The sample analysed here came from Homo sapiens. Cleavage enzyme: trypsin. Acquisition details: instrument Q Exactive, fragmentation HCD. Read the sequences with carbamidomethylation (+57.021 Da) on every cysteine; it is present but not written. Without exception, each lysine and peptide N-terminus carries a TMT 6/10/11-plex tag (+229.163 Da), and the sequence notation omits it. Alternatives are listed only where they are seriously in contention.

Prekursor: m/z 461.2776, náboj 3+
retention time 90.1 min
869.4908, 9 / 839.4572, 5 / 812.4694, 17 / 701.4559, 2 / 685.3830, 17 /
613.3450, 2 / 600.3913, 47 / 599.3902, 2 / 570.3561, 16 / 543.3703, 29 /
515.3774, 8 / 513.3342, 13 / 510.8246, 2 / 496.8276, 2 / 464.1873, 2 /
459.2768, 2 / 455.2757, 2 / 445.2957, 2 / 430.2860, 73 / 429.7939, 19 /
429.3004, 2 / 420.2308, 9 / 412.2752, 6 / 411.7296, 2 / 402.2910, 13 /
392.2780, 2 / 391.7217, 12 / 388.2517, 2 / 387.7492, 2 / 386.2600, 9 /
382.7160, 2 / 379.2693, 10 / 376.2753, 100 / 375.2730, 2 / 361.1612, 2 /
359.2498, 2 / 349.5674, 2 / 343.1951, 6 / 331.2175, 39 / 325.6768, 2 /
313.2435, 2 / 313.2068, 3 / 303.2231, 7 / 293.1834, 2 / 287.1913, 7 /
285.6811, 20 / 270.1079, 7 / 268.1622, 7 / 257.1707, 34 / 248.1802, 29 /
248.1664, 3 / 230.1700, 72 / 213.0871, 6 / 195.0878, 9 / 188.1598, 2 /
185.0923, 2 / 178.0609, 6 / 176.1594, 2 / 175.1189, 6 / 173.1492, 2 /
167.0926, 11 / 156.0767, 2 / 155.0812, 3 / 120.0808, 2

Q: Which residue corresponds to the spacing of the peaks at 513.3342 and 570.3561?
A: Gap of 57.0219 observed, consistent with residue mass 57.0215 for glycine (G).

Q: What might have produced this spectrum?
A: TVIGPDGHK [almost certain]

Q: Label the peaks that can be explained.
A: 155.08 int GP, 167.09 int GH-CO, 185.09 int PD-CO, 195.09 int GH, 213.09 int PD, 230.17 cleaved tag, 257.17 y_2²⁺, 270.11 int GPD, 285.68 y_3²⁺, 303.22 a_1, 331.22 b_1, 343.20 y_4²⁺, 359.25 y_1-NH3, 376.28 y_1, 382.72 y_5-H2O²⁺, 391.72 y_5²⁺, 402.29 a_2, 412.28 b_2-H2O, 420.23 y_6²⁺, 430.29 b_2, 455.28 precursor-H2O³⁺, 513.33 y_2, 515.38 a_3, 543.37 b_3, 570.36 y_3, 600.39 b_4, 685.38 y_4, 812.47 b_6, 839.46 y_6, 869.49 b_7

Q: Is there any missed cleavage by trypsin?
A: No site was missed.

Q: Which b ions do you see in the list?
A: b1, b2, b3, b4, b6 and b7.